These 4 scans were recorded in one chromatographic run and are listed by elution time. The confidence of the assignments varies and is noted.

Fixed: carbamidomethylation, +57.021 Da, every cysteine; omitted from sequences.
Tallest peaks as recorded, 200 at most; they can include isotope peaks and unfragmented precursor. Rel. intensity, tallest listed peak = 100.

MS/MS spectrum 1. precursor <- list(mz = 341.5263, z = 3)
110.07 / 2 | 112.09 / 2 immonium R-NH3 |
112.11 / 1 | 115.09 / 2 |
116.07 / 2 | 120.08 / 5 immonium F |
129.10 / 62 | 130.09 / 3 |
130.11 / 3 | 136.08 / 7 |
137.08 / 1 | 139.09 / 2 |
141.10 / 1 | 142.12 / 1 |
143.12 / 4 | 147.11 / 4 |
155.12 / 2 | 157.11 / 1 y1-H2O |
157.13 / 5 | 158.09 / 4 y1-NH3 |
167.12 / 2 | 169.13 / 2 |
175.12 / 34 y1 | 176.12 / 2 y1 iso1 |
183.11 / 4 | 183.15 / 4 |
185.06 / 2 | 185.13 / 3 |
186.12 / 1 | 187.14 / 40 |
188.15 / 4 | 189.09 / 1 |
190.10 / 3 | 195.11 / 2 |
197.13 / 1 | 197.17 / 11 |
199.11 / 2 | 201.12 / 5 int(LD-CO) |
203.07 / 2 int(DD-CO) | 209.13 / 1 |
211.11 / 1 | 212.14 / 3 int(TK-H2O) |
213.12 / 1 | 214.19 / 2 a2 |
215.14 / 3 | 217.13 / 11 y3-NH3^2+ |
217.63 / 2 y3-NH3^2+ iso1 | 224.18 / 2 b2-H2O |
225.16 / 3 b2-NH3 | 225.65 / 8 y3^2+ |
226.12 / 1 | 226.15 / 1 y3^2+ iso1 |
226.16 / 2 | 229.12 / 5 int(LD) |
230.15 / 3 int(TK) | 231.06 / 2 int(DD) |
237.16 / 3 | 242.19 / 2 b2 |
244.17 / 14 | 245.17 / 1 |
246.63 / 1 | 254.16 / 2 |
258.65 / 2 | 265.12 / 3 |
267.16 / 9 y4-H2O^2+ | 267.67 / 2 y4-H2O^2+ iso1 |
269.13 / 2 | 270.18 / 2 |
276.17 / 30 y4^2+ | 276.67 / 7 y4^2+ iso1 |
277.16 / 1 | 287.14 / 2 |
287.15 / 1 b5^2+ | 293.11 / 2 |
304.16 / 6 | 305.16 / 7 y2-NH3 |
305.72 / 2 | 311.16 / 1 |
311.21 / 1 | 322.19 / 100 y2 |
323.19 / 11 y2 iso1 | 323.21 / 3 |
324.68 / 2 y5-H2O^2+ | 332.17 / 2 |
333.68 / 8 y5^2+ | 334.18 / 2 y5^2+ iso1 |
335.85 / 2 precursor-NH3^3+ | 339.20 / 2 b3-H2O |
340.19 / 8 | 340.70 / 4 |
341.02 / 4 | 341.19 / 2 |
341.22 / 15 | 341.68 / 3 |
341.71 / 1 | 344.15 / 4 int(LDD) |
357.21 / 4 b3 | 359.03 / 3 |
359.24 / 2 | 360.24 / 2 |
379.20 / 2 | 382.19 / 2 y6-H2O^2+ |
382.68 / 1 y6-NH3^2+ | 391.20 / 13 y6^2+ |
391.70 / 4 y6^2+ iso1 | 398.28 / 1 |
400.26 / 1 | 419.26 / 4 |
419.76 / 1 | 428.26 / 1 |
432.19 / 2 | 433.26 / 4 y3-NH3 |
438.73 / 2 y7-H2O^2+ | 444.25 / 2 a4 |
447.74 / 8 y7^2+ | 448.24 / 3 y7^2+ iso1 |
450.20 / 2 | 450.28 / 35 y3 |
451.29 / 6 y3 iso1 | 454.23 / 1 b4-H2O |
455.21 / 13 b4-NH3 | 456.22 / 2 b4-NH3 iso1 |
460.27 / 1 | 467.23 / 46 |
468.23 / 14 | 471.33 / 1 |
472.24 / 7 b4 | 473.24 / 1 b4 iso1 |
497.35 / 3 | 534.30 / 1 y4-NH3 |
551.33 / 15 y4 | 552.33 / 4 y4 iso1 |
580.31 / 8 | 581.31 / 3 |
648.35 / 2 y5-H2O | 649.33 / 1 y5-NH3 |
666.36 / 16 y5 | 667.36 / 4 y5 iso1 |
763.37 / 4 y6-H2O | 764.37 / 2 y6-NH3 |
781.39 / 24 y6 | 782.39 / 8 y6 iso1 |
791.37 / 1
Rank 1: KLDDTKFR - 70%; else KLDN(deam)TKFR - 20%

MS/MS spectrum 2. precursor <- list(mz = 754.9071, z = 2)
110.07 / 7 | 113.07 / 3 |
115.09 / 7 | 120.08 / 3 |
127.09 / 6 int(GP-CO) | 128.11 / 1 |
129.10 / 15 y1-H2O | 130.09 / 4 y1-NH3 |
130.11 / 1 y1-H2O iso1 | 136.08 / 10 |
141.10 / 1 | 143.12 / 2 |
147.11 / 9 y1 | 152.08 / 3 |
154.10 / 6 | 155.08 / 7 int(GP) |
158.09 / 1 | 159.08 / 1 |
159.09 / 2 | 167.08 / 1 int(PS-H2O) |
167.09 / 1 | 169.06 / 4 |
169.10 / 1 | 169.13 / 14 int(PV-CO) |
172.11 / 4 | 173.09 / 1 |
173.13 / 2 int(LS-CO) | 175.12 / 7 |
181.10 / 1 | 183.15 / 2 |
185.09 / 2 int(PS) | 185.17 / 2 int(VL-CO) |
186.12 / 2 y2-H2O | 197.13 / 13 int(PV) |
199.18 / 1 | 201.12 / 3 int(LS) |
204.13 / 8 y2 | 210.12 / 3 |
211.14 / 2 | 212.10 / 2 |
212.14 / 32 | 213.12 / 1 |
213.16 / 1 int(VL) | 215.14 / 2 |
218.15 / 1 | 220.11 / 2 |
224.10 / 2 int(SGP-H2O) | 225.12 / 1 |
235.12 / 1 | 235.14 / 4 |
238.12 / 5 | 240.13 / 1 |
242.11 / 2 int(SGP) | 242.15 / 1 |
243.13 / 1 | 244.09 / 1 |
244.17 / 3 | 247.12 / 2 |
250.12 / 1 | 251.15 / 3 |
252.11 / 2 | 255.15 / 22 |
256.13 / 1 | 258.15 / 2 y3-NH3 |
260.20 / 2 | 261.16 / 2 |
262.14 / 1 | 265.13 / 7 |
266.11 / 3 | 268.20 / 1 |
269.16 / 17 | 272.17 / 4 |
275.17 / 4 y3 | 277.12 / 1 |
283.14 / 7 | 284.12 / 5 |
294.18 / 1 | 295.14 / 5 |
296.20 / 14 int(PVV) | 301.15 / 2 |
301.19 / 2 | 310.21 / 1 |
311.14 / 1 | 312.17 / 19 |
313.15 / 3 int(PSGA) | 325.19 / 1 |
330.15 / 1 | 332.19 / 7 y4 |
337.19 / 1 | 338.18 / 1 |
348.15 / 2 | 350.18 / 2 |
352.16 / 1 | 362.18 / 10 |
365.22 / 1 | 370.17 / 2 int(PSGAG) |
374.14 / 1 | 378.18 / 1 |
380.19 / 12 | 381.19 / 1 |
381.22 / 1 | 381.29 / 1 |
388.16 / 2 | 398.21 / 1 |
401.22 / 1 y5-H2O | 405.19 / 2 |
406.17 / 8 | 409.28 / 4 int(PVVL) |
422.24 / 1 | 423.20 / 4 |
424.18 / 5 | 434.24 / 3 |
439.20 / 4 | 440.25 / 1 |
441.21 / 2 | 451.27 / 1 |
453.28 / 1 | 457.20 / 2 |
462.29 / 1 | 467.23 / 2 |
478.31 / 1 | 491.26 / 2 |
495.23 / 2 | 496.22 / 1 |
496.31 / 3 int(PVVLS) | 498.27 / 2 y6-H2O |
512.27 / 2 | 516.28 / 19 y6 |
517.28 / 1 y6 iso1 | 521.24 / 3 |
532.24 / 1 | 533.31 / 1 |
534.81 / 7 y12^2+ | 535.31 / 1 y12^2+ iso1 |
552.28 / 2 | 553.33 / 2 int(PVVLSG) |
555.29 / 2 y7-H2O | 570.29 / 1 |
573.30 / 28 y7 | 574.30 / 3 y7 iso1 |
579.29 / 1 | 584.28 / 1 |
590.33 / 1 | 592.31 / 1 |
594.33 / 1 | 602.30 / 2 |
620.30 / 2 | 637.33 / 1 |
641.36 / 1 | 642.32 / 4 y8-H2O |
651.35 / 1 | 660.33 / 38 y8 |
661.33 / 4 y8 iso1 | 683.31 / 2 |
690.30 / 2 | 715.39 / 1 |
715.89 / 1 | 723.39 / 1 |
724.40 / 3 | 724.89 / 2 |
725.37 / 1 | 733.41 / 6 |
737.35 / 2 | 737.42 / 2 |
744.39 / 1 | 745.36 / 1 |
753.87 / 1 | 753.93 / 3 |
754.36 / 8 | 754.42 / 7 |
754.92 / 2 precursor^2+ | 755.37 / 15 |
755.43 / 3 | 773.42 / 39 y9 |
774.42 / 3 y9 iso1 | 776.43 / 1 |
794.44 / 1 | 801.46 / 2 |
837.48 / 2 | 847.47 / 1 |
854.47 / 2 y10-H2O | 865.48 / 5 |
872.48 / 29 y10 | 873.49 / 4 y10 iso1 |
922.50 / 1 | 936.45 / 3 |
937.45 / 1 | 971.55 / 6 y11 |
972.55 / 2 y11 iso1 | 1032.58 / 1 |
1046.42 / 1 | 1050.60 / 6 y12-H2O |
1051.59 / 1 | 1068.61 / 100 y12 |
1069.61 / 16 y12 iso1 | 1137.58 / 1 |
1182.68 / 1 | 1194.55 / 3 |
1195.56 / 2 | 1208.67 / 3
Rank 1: (carb)-SGPRPVVLSGPSGAGK - 90%

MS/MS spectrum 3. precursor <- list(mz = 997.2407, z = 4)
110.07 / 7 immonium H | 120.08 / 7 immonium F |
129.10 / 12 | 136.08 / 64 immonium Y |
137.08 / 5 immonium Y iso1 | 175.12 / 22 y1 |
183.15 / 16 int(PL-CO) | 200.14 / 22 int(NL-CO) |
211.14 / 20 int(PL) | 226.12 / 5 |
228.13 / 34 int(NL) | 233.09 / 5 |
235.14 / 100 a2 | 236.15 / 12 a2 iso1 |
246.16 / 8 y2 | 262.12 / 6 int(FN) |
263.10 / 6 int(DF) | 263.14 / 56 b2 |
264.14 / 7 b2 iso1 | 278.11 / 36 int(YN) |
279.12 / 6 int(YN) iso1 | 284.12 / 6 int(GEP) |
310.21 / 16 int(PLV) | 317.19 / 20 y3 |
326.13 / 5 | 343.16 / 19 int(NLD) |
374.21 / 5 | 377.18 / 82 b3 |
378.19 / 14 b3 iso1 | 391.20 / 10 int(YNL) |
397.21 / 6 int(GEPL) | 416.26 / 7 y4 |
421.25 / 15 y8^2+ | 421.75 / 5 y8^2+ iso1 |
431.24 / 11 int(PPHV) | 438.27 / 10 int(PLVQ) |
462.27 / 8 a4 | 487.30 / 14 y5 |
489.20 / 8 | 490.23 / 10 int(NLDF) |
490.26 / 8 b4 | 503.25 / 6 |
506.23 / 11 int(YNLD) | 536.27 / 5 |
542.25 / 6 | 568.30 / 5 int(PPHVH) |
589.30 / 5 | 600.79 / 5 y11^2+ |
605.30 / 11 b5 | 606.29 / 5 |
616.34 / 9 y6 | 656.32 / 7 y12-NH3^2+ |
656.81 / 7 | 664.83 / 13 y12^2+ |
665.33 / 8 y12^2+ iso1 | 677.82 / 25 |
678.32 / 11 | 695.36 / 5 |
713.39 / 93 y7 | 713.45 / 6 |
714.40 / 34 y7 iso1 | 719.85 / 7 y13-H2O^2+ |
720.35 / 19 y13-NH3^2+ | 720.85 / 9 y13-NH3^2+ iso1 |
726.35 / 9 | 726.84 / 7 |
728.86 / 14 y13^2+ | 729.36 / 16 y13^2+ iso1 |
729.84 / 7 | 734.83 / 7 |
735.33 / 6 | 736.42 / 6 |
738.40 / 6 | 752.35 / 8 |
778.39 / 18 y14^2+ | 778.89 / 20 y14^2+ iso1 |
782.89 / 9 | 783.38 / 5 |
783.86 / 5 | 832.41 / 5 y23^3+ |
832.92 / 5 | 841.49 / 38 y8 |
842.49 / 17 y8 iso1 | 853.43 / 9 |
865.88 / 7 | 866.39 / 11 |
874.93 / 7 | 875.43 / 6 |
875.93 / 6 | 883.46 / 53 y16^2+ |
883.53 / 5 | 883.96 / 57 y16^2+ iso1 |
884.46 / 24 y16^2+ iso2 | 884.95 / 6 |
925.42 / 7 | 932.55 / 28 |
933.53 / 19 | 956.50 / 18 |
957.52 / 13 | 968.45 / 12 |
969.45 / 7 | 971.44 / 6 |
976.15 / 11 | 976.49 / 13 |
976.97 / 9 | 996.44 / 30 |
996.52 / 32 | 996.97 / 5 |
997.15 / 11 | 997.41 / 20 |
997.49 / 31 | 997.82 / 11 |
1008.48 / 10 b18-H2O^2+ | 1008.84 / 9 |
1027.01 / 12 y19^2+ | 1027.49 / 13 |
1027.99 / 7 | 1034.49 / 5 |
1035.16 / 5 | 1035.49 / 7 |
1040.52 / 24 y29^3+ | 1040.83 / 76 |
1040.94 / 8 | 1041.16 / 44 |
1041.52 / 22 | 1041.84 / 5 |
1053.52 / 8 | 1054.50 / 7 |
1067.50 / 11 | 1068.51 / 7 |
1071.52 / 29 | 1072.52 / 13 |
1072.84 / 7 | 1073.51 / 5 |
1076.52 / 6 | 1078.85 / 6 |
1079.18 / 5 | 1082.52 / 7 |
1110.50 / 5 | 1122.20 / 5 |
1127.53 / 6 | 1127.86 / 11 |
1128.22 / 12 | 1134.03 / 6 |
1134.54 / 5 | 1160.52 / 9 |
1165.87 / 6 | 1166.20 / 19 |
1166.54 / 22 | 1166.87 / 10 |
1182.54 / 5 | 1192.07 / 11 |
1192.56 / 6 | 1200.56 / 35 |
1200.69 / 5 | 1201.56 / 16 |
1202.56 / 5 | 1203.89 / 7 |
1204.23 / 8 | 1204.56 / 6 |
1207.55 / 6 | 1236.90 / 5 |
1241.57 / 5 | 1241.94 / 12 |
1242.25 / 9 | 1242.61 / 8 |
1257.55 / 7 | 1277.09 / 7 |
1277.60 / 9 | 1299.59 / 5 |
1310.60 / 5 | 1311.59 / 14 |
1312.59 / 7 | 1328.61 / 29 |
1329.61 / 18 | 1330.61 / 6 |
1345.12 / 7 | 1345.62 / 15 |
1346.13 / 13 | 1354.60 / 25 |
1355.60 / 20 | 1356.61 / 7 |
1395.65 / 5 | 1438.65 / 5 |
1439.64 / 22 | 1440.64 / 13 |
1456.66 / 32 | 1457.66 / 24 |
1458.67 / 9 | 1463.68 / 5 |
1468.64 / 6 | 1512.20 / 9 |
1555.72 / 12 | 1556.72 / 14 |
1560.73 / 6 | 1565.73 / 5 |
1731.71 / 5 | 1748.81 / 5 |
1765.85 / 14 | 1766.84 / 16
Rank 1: VYNLDFNPPHVHGIDDVTGEPLVQQEDDKPEAVAAR via the M+1 peak - 90%

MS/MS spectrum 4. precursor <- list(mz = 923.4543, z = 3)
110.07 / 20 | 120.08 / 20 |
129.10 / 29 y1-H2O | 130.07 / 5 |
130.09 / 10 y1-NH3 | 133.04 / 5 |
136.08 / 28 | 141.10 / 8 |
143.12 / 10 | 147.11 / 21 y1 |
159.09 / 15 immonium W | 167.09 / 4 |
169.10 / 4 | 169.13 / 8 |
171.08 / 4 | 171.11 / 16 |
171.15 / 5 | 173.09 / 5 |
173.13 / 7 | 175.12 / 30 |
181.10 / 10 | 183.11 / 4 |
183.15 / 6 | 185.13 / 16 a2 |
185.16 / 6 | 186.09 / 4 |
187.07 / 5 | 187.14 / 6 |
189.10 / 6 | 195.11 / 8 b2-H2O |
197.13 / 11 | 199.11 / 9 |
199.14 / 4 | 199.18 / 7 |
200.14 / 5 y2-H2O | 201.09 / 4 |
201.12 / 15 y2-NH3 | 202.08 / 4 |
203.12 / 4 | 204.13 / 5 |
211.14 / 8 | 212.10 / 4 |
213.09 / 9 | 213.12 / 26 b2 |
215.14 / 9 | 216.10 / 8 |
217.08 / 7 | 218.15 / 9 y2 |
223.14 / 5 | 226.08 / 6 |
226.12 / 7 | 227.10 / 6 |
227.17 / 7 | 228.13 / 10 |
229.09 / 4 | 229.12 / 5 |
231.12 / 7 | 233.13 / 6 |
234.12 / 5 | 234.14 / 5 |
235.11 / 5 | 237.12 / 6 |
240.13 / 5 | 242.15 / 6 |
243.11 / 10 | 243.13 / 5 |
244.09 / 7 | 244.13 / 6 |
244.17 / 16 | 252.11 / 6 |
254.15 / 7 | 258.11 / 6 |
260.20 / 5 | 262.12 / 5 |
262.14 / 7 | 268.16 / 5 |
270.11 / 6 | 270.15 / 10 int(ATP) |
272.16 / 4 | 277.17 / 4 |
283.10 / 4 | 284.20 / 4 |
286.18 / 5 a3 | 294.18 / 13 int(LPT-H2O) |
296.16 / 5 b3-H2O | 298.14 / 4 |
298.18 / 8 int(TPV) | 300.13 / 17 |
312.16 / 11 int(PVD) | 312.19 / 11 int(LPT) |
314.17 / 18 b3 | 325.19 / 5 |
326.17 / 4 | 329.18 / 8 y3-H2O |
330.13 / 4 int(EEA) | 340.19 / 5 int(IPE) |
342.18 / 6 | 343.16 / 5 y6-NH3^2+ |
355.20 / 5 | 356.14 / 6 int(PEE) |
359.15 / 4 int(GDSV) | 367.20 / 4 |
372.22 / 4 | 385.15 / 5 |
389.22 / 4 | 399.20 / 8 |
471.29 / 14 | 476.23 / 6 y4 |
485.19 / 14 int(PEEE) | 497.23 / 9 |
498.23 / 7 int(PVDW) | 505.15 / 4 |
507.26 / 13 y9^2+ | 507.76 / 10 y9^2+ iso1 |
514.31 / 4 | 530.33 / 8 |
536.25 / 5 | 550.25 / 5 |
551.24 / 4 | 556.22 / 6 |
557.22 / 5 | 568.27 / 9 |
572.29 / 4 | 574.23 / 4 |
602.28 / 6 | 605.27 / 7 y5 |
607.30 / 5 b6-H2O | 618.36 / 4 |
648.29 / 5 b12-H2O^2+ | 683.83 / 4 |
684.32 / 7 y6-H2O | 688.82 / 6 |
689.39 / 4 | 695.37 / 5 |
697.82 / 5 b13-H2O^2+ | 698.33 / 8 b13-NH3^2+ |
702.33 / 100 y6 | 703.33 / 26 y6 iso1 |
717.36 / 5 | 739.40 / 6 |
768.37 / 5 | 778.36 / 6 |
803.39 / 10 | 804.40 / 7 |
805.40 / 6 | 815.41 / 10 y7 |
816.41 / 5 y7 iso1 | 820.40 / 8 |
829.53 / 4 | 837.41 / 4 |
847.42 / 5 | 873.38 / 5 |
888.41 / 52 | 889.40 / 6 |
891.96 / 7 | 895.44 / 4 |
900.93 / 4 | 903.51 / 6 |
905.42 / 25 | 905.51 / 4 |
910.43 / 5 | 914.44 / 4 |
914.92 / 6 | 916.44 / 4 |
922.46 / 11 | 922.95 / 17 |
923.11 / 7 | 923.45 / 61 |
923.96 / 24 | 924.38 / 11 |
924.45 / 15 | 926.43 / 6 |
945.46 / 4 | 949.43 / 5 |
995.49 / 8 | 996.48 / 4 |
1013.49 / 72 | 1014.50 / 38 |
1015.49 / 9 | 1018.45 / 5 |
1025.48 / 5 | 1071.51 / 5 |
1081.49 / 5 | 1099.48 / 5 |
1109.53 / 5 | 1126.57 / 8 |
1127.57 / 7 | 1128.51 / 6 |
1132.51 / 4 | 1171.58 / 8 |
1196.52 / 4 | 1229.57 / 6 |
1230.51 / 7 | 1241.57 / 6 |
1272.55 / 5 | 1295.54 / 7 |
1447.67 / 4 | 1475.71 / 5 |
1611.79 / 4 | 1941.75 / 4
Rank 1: (ac)-VATPVDWKDGDSVMVLPTIPEEEAK - 90%

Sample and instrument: Sampled organism(s): Homo sapiens. Experimental condition: clinical group: histologically normal; time: adult; material: retina; extract: SDS-PAGE gel protein fractionation; method: gel fractionation, LTQ Orbitrap Elite; fraction: 19. Proteolysis was carried out with trypsin. Fragmented using HCD.